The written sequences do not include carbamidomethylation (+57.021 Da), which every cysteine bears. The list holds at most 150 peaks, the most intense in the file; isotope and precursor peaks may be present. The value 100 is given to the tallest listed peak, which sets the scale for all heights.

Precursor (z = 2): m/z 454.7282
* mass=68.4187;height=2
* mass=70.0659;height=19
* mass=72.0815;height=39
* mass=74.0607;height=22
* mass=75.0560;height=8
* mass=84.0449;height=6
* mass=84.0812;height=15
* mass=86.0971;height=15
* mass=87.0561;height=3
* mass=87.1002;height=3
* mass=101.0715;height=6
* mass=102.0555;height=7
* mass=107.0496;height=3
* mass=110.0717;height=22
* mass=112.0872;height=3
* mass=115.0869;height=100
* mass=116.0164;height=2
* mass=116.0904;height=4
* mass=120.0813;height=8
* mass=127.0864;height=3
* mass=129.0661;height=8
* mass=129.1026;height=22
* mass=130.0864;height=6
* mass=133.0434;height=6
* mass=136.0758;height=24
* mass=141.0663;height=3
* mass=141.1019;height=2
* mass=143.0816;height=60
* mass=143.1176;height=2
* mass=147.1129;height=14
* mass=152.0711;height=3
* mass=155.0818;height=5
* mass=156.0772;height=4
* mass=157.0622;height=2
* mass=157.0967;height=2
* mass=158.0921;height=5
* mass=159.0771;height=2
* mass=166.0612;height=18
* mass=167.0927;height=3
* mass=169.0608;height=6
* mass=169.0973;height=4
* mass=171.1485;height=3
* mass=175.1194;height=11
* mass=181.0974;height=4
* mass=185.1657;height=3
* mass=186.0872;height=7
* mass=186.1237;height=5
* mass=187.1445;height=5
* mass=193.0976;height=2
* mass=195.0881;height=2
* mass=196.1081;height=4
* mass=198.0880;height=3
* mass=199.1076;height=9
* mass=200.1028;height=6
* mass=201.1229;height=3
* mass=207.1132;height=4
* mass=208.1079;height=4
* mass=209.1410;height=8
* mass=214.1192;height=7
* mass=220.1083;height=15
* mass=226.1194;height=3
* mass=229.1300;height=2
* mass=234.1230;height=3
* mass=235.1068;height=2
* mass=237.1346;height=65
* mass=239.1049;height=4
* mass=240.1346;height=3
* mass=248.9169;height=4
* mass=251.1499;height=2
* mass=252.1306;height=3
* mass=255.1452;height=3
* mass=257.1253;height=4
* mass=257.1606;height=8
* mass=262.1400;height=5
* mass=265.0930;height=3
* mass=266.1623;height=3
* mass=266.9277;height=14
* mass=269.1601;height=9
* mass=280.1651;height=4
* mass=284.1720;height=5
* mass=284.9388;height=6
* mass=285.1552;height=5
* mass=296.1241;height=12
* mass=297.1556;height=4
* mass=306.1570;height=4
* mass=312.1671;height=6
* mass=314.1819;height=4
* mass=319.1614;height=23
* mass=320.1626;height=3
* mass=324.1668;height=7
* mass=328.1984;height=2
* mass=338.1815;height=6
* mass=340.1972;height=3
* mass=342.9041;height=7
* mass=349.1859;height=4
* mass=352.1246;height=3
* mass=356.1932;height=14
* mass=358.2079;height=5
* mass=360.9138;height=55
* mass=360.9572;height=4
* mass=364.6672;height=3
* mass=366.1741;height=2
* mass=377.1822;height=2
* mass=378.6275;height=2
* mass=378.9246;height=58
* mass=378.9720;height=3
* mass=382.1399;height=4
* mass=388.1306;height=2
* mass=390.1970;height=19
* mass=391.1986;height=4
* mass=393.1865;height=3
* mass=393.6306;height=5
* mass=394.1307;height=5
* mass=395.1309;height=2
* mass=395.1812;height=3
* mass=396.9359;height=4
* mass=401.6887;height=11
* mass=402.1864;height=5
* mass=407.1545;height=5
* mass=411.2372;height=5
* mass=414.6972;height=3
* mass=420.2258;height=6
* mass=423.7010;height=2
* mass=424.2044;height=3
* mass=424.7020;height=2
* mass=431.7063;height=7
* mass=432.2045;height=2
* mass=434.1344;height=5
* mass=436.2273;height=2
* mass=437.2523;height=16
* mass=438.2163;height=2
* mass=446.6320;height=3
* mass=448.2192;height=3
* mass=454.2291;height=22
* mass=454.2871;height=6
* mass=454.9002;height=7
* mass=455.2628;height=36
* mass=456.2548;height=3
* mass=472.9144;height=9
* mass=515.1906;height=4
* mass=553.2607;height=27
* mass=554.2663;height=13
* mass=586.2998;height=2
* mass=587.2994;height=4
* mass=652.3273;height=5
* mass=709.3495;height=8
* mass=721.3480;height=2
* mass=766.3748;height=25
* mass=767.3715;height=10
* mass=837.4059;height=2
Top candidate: AAGGVYAGDK
Probability correct: 0.99
Mods: none; Molecular formula: C39H61N11O14; Calculated monoisotopic mass: 907.4399 Da; Precursor mass error: +2.1 ppm; Intensity explained: 37%; Backbone bonds with an ion: 9 of 9; Stretches of unproven order: none
Fragment annotation:
115.09 a2
143.08 b2
72.08 immonium V
553.26 y5
766.37 y8
136.08 immonium Y
319.16 y3
129.10 y1-H2O
390.20 y4
84.08 immonium K-NH3
147.11 y1
356.19 b5
554.27 y5 iso1
767.37 y8 iso1
709.35 y7
186.09 int AGG
214.12 int GGV
130.09 y1-NH3
200.10 b3
338.18 b5-H2O
407.15 int YAGD
652.33 y6
262.14 y2
285.16 int AGGV
116.09 a2 iso1
257.13 b4
391.20 int GVYA
320.16 int GVY
328.20 a5
377.18 int GGVY
837.41 y9
229.13 a4

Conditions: Digested with trypsin. Fragmentation: HCD; instrument: Q Exactive.